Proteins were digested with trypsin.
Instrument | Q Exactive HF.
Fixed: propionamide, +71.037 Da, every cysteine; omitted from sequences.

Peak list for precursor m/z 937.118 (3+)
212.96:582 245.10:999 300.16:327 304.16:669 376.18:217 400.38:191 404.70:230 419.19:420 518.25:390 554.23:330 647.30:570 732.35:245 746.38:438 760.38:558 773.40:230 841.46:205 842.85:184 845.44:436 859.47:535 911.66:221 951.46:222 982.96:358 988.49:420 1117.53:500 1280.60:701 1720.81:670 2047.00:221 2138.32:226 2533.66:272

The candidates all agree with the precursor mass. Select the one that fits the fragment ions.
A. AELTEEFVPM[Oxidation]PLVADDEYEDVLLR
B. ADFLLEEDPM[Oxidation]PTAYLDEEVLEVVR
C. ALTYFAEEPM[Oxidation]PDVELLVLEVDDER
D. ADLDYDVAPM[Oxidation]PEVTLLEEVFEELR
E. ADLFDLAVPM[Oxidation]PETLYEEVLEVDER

(E)
b and y ions that find a matching peak: 0 for A, 0 for B, 2 for C, 1 for D and 14 for E.

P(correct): 0.99
Peak assignments: PM[Oxidation] internal (245.10); b3+ (300.16); y2+ (304.16); DLF internal (376.18); y3+ (419.19); y4+ (518.25); y5+ (647.30); b7+ (746.38); y6+ (760.38); b8+ (845.44); y7+ (859.47); y16++ (982.96); y8+ (988.49); y9+ (1117.53); y10+ (1280.60); y14+ (1720.81)